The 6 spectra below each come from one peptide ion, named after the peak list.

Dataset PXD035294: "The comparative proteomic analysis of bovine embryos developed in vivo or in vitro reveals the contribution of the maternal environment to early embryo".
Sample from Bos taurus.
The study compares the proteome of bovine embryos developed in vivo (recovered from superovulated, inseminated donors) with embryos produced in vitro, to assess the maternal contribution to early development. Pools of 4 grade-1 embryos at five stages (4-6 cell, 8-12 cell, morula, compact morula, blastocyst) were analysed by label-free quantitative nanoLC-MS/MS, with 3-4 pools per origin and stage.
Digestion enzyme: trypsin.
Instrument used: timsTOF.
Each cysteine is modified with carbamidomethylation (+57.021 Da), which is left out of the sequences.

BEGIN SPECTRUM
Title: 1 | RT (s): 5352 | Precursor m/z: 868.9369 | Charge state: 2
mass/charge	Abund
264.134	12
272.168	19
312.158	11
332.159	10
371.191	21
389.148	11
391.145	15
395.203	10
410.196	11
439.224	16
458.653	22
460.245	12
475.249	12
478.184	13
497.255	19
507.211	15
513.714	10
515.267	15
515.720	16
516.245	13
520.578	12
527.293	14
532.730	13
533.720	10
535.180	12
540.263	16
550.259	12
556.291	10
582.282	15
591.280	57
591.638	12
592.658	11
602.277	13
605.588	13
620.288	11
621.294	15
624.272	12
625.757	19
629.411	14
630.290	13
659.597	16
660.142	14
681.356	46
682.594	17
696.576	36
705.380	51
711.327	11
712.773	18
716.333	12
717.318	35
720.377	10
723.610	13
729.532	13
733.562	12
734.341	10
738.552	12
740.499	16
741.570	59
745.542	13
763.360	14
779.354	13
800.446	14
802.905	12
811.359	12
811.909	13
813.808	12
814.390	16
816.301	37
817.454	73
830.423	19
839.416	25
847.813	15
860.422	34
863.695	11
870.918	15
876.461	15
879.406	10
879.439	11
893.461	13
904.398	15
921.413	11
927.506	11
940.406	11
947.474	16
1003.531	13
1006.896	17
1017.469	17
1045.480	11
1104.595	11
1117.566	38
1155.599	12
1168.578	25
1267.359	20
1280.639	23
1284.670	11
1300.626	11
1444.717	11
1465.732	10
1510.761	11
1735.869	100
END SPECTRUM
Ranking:
1) NLTQYNWLLDGFPR 0.99
Assignments: y2+ = 272.168, y5+ = 591.280, y7+ = 817.454, y8+ = 1003.531, y9+ = 1117.566, y10+ = 1280.639, y13++ = 811.909, b5+ = 620.288, b6+ = 734.341, b12+ = 1465.732, y7-NH3+ = 800.446, y13-H2O++ = 802.905, b3-NH3+ = 312.158, b4-H2O+ = 439.224, b5-H2O+ = 602.277, b6-H2O+ = 716.333, b6-NH3+ = 717.318, b11-H2O+ = 1300.626, parent-NH3++ = 860.422, int NWLL = 527.293

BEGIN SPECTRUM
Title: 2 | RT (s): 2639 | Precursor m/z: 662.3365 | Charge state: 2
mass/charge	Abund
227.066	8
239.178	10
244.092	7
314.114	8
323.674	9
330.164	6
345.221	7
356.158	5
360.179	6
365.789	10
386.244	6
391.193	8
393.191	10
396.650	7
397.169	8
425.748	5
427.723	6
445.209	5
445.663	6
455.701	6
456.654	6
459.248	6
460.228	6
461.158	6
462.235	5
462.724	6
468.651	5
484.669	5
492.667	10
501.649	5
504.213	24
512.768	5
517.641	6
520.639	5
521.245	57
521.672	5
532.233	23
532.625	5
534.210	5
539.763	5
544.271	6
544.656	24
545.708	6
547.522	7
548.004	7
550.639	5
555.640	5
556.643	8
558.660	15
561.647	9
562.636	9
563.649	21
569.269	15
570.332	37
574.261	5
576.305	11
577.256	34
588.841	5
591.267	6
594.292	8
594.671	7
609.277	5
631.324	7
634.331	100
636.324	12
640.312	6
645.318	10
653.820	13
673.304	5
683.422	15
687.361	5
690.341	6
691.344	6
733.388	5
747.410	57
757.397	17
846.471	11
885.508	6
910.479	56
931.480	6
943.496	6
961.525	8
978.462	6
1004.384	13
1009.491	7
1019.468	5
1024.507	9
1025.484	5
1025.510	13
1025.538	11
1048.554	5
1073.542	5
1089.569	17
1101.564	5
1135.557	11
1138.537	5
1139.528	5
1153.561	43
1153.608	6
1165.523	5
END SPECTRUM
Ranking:
1) AVENYLIQM(+15.99)AR 0.99
Assignments: y3+ = 393.191, y4+ = 521.245, y5+ = 634.331, y6+ = 747.410, y7+ = 910.479, y8+ = 1024.507, y8++ = 512.768, y9+ = 1153.561, b5+ = 577.256, b6+ = 690.341, b8+ = 931.480, y4-NH3+ = 504.213, y5-CH4SO+ = 570.332, y9-H2O+ = 1135.557, b4-NH3+ = 397.169, b6-NH3+ = 673.304, parent-NH3++ = 653.820, int NYL = 391.193

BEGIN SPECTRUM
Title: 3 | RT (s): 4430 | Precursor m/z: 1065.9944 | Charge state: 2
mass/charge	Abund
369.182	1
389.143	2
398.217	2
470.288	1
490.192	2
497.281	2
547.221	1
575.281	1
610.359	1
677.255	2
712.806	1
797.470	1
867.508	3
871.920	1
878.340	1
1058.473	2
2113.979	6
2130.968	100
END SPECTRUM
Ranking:
1) CDITGEACEDIASVLVHNK 0.90
Assignments: y3+ = 398.217, y4+ = 497.281, y5+ = 610.359, y8+ = 867.508, y16++ = 871.920, b3+ = 389.143, b4+ = 490.192, b5+ = 547.221, parent+ = 2130.968

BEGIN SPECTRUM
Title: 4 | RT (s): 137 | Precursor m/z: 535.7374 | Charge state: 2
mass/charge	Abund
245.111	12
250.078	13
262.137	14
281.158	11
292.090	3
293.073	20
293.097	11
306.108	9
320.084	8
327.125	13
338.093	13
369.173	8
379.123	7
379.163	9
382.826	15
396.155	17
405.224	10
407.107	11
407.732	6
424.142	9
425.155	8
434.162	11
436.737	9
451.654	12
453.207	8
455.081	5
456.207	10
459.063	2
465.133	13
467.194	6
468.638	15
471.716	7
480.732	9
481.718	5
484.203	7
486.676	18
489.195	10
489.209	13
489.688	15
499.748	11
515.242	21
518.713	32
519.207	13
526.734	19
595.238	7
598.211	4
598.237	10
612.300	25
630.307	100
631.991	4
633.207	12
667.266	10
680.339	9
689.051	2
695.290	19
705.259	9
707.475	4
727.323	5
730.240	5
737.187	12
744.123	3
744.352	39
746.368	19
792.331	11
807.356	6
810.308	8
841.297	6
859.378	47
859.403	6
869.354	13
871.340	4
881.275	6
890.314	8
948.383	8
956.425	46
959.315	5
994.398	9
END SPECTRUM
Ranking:
1) NPDNPEAADK 0.99
Assignments: y2+ = 262.137, y6+ = 630.307, y7+ = 744.352, y8+ = 859.378, y9+ = 956.425, b3+ = 327.125, b6+ = 667.266, y2-NH3+ = 245.111, y5-H2O+ = 515.242, y6-H2O+ = 612.300, y7-NH3+ = 727.323, b4-NH3+ = 424.142, parent-H2O++ = 526.734, int PEAA = 369.173, int PEAAD = 484.203

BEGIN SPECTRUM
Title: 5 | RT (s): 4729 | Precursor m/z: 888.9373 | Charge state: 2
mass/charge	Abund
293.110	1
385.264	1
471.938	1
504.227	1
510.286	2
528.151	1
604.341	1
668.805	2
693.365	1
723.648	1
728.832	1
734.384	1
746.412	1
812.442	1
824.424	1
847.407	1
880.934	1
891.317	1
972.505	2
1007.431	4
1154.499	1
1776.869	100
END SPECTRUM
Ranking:
1) YEGGRELSDFISYLK 0.90
Assignments: y4+ = 510.286, y8+ = 972.505, b2+ = 293.110, b9+ = 1007.431, b9++ = 504.227, b10+ = 1154.499, b12-H2O++ = 668.805, parent+ = 1776.869

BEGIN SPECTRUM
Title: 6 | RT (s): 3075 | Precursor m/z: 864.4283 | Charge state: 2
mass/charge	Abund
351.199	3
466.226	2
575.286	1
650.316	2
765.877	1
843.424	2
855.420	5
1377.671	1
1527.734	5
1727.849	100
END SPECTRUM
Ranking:
1) TVIDYNGERTLDGFK 0.90
Assignments: y3+ = 351.199, y4+ = 466.226, y11++ = 650.316, y13+ = 1527.734, b12+ = 1377.671, parent-H2O++ = 855.420, parent+ = 1727.849